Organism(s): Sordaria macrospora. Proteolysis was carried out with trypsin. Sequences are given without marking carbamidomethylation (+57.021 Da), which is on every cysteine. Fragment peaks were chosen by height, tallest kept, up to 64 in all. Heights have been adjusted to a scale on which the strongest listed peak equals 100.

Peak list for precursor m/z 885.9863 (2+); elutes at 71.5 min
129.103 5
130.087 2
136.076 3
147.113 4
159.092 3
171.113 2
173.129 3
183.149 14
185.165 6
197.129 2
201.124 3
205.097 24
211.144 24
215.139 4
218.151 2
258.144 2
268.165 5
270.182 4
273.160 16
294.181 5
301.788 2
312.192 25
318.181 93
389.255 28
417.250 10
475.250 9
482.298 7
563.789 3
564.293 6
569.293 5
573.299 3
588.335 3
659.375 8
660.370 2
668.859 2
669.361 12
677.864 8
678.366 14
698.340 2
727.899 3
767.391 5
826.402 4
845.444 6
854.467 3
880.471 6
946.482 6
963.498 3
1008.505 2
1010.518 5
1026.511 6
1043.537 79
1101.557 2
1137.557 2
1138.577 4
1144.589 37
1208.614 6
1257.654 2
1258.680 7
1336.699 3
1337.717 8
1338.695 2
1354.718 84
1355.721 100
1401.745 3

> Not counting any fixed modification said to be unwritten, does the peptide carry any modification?
No, nothing to report.

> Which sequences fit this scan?
FGLVPLTPTGEAIEQAK (0.99)

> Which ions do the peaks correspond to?
mz,ion
129.103,y1-H2O
130.087,y1-NH3
147.113,y1
171.113,internal-GL
183.149,internal-PL-CO
197.129,internal-VP
201.124,y2-NH3
205.097,b2
211.144,internal-PL
215.139,internal-LT
218.151,y2
270.182,internal-GLV
294.181,internal-PLT-H2O
312.192,internal-PLT
318.181,b3
389.255,a4
417.250,b4
475.250,y4
563.789,y11-H2O++
569.293,internal-PTGEAI
588.335,y5
659.375,y6
668.859,y13-H2O++
677.864,y13++
845.444,y8
946.482,y9
1026.511,y10-NH3
1043.537,y10
1144.589,y11
1336.699,y13-H2O
1354.718,y13
1355.721,y13 isotope

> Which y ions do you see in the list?
y1, y2, y4, y5, y6, y8, y9, y10, y11 and y13.